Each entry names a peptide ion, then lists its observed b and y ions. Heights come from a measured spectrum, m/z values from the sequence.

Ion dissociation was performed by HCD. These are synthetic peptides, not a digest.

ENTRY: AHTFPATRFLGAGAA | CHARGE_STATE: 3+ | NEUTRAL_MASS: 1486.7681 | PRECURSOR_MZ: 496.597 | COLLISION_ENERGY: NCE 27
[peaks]
#1 161.092;19 y2
#2 209.103;41 b2
#3 218.114;4 y3
#4 310.151;19 b3
#5 457.219;9 b4
#6 515.267;3 b9²⁺
#7 571.809;10 b10²⁺
#8 600.320;27 b11²⁺
#9 635.838;21 b12²⁺
#10 664.349;100 b13²⁺
#11 699.867;27 b14²⁺

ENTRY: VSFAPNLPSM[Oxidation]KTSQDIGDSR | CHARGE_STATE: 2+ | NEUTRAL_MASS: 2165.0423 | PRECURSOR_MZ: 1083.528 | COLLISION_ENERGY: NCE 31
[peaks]
#1 175.119;7 y1
#2 187.108;6 b2
#3 262.151;100 y2
#4 334.176;24 b3
#5 377.178;2 y3
#6 405.213;21 b4
#7 434.199;19 y4
#8 502.266;2 b5
#9 547.283;49 y5
#10 616.309;7 b6
#11 662.310;10 y6
#12 719.336;20 y13²⁺
#13 729.393;23 b7
#14 775.878;8 y14²⁺
#15 790.369;2 y7
#16 877.401;17 y8
#17 881.425;90 y16²⁺
#18 916.944;17 y17²⁺
#19 978.449;25 y9
#20 990.478;7 y18²⁺
#21 1033.994;3 y19²⁺
#22 1106.544;8 y10
#23 1340.611;5 y12
#24 1437.664;46 y13
#25 1761.844;3 y16

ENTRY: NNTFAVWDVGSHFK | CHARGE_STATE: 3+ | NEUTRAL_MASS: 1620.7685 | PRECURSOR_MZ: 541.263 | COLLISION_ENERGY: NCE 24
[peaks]
#1 147.113;19 y1
#2 229.093;46 b2
#3 288.150;6 y5²⁺
#4 294.181;14 y2
#5 330.141;15 b3
#6 337.685;15 y6²⁺
#7 395.198;15 y7²⁺
#8 488.238;55 y8²⁺
#9 518.272;14 y4
#10 537.772;38 y9²⁺
#11 548.246;10 b5
#12 573.291;71 y10²⁺
#13 575.294;90 y5
#14 646.825;65 y11²⁺
#15 647.315;61 b6
#16 674.362;48 y6
#17 697.349;100 y12²⁺
#18 754.370;37 y13²⁺
#19 789.389;56 y7
#20 975.468;46 y8
#21 1074.537;15 y9
#22 1145.574;11 y10

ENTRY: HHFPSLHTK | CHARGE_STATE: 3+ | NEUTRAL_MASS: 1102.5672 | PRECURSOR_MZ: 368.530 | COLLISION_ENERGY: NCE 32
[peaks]
#1 138.066;8 b2²⁺
#2 147.113;9 y1
#3 193.113;6 y3²⁺
#4 211.600;2 b3²⁺
#5 248.160;17 y2
#6 249.655;1 y4²⁺
#7 260.127;1 b4²⁺
#8 275.125;100 b2
#9 303.643;2 b5²⁺
#10 341.698;10 y6²⁺
#11 360.185;1 b6²⁺
#12 385.219;23 y3
#13 422.194;40 b3
#14 428.714;1 b7²⁺
#15 498.303;8 y4
#16 585.336;22 y5
#17 606.278;4 b5
#18 682.388;14 y6
#19 719.362;4 b6

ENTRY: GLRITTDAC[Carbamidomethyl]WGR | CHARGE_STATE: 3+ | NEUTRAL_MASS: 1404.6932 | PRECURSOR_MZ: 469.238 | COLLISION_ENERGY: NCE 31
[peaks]
#1 164.111;1 b3²⁺
#2 171.113;3 b2
#3 175.119;13 y1
#4 209.614;2 y3²⁺
#5 232.140;35 y2
#6 271.176;3 b5²⁺
#7 289.629;14 y4²⁺
#8 321.700;1 b6²⁺
#9 325.147;2 y5²⁺
#10 327.214;11 b3
#11 379.214;6 b7²⁺
#12 414.732;4 b8²⁺
#13 418.220;100 y3
#14 440.298;8 b4
#15 541.346;16 b5
#16 578.250;69 y4
#17 618.301;4 y10²⁺
#18 642.393;8 b6
#19 649.287;31 y5
#20 757.420;53 b7
#21 764.314;17 y6
#22 828.457;21 b8
#23 865.362;4 y7
#24 988.488;4 b9

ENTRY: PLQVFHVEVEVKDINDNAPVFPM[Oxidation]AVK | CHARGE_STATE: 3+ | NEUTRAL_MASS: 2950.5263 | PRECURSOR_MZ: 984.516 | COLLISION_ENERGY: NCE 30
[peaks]
#1 147.113;13 y1
#2 211.144;26 b2
#3 317.218;6 y3
#4 339.203;61 b3
#5 438.271;37 b4
#6 561.307;78 y5
#7 585.340;21 b5
#8 589.814;8 b10²⁺
#9 708.375;38 y6
#10 722.398;40 b6
#11 760.909;48 b13²⁺
#12 817.451;26 b14²⁺
#13 821.467;31 b7
#14 874.473;21 b15²⁺
#15 887.464;8 y16²⁺
#16 904.496;100 y8
#17 931.986;21 b16²⁺
#18 950.509;29 b8
#19 1024.526;40 b18²⁺
#20 1049.578;30 b9
#21 1178.620;45 b10
#22 1184.104;12 y21²⁺
#23 1196.121;24 b21²⁺
#24 1204.603;20 y11
#25 1257.639;11 y22²⁺
#26 1277.689;47 b11

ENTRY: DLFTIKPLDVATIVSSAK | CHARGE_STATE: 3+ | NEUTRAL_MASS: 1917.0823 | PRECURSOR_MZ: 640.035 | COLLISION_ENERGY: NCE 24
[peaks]
#1 147.113;4 y1
#2 229.118;45 b2
#3 353.211;16 y7²⁺
#4 376.187;10 b3
#5 388.729;7 y8²⁺
#6 392.214;23 y4
#7 477.234;10 b4
#8 491.282;70 y5
#9 522.292;10 b9²⁺
#10 571.826;10 b10²⁺
#11 604.366;44 y6
#12 607.345;7 b11²⁺
#13 657.869;7 b12²⁺
#14 664.893;28 y13²⁺
#15 705.414;100 y7
#16 721.435;12 y14²⁺
#17 771.959;62 y15²⁺
#18 776.451;45 y8
#19 845.493;100 y16²⁺
#20 875.520;6 y9
#21 928.550;6 b8
#22 1043.577;41 b9
#23 1142.646;14 b10
#24 1200.683;22 y12
#25 1213.683;9 b11

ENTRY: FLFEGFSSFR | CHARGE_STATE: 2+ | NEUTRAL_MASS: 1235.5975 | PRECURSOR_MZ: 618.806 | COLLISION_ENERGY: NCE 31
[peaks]
#1 175.119;8 y1
#2 261.160;59 b2
#3 408.228;8 b3
#4 409.219;5 y3
#5 488.730;5 y8²⁺
#6 496.251;16 y4
#7 643.320;13 y5
#8 700.341;70 y6
#9 829.384;47 y7
#10 976.452;100 y8
#11 1089.536;9 y9